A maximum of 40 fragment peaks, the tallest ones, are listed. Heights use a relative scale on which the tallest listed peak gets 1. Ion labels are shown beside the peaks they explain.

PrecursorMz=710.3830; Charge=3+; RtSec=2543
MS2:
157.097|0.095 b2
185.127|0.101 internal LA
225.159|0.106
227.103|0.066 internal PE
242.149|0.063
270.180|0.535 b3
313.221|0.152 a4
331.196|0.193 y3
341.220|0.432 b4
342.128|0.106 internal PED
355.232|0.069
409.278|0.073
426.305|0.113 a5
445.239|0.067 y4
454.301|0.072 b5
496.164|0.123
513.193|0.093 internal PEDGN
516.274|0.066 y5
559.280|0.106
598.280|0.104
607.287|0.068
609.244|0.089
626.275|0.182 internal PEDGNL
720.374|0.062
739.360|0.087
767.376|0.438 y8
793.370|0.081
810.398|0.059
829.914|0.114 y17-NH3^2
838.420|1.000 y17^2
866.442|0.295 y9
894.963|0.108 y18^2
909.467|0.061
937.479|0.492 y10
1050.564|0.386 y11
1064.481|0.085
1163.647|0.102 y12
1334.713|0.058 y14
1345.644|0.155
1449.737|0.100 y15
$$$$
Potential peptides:
#1 GVLALPEDGNLLAVGGHANPSK | 99%
Mods: none
Matched intensity: 79%
Cleavages seen: 14 of 21
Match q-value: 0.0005
Neutral mass: 2128.127 Da
Termini: one end was not made by the enzyme

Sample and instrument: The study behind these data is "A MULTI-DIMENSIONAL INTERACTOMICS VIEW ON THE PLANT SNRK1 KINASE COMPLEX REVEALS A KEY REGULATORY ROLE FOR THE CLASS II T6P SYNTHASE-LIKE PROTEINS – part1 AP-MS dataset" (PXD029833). The sample derives from Arabidopsis thaliana. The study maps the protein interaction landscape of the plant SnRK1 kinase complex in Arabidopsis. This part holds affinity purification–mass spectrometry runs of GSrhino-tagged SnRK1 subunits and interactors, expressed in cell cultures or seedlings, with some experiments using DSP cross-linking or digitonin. The protease here was trypsin.